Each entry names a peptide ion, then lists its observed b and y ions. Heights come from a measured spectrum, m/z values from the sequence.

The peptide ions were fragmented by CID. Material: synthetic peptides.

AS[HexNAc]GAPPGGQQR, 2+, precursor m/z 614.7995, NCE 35
303.1775 Th, 10 y2;
321.6695 Th, 10 y6^2;
362.1558 Th, 30 b2;
370.1959 Th, 509 y7^2;
405.7145 Th, 40 y8^2;
431.2361 Th, 40 y3;
434.2252 Th, 30 y9^2;
488.2576 Th, 40 y4;
490.2144 Th, 180 b4;
545.2791 Th, 10 y5;
579.2809 Th, 130 y10^2;
587.2672 Th, 70 b5;
642.3318 Th, 20 y6;
739.3846 Th, 999 y7;
810.4217 Th, 20 y8;
867.4431 Th, 100 y9

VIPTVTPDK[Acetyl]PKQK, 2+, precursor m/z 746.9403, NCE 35
492.2797 Th, 30 y8^2;
500.3191 Th, 30 y4;
510.3286 Th, 20 b5;
541.8138 Th, 10 y9^2;
545.8108 Th, 10 b10^2;
611.3763 Th, 80 b6;
640.8641 Th, 999 y11^2;
670.4246 Th, 130 y5;
697.4061 Th, 20 y12^2;
823.4560 Th, 30 b8;
882.5043 Th, 140 y7;
983.5520 Th, 130 y8;
993.5615 Th, 20 b9;
1082.6205 Th, 20 y9;
1183.6681 Th, 10 y10;
1280.7208 Th, 50 y11

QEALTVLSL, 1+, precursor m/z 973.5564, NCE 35
329.1456 Th, 108 b3;
332.2180 Th, 27 y3;
431.2864 Th, 13 y4;
442.2296 Th, 95 b4;
532.3341 Th, 81 y5;
543.2773 Th, 135 b5;
642.3457 Th, 797 b6;
645.4182 Th, 122 y6;
716.4553 Th, 81 y7;
755.4298 Th, 999 b7;
842.4618 Th, 756 b8

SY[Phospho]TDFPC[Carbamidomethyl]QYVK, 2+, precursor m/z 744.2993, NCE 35
246.1812 Th, 10 y2;
331.0690 Th, 100 b2;
409.2445 Th, 30 y3;
432.1166 Th, 30 b3;
471.2311 Th, 10 y7^2;
537.3031 Th, 30 y4;
547.1436 Th, 100 b4;
579.2684 Th, 30 y9^2;
694.2120 Th, 320 b5;
697.3338 Th, 40 y5;
700.7833 Th, 50 y10^2;
791.2648 Th, 10 b6;
794.3865 Th, 999 y6;
941.4550 Th, 140 y7;
951.2954 Th, 20 b7;
1056.4819 Th, 100 y8;
1079.3540 Th, 20 b8;
1157.5295 Th, 190 y9;
1242.4174 Th, 40 b9;
1341.4857 Th, 110 b10

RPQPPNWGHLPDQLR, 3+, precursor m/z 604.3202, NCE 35
254.1611 Th, 20 b2;
314.6743 Th, 10 y5^2;
382.2197 Th, 30 b3;
416.2616 Th, 160 y3;
439.7458 Th, 80 y7^2;
467.2381 Th, 40 b8^2;
468.2565 Th, 40 y8^2;
479.2725 Th, 10 b4;
531.2885 Th, 20 y4;
535.7676 Th, 939 b9^2;
561.2961 Th, 50 y9^2;
576.3253 Th, 20 b5;
592.3096 Th, 370 b10^2;
628.3413 Th, 999 y5;
690.3682 Th, 90 b6;
698.3495 Th, 160 b12^2;
715.3704 Th, 90 y12^2;
741.4254 Th, 240 y6;
762.3787 Th, 40 b13^2;
818.9208 Th, 60 b14^2;
827.9261 Th, 40 y14^2;
876.4475 Th, 110 b7;
878.4843 Th, 50 y7;
933.4689 Th, 180 b8;
935.5057 Th, 50 y8;
1070.5278 Th, 20 b9